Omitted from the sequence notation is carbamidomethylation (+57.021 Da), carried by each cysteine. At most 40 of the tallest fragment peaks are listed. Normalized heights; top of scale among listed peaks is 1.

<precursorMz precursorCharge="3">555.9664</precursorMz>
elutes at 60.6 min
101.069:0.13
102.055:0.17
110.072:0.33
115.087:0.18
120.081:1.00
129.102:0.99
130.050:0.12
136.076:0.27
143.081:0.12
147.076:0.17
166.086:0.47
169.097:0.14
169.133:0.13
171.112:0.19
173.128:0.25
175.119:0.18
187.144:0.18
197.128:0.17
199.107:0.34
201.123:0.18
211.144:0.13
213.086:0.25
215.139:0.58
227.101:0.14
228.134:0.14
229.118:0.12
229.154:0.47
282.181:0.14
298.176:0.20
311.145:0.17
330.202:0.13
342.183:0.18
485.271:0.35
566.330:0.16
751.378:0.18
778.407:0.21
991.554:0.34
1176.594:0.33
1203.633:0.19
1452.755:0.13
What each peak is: 166.086 is y1 +F, 199.107 is b2 +TP, 298.176 is b3 +V, 171.112 is a2, 566.330 is internal PPKAAT, 102.055 is E immonium, 120.081 is F immonium
Suggested sequence: TPVPEKAPPKAATPDF
Reliability: 60%
Could also be: none
Measured neutral mass: 1664.877 Da

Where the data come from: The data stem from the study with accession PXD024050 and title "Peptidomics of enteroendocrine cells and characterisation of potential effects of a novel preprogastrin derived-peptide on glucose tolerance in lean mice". Derived from Mus musculus. Peptidomics of mouse enteroendocrine cells (FACS-purified NeuroD1/YFP-positive cells), gastrointestinal tissue and primary intestinal culture supernatants to identify novel gut-derived peptides. Designs include regional comparison along the gut, basal versus forskolin/IBMX/glucose-stimulated secretion, and lean versus high fat diet-fed mice. Selected candidate peptides were then tested in vivo for effects on glucose tolerance. Which protease was used? None; the peptides were measured undigested. Analysis was carried out on Q Exactive.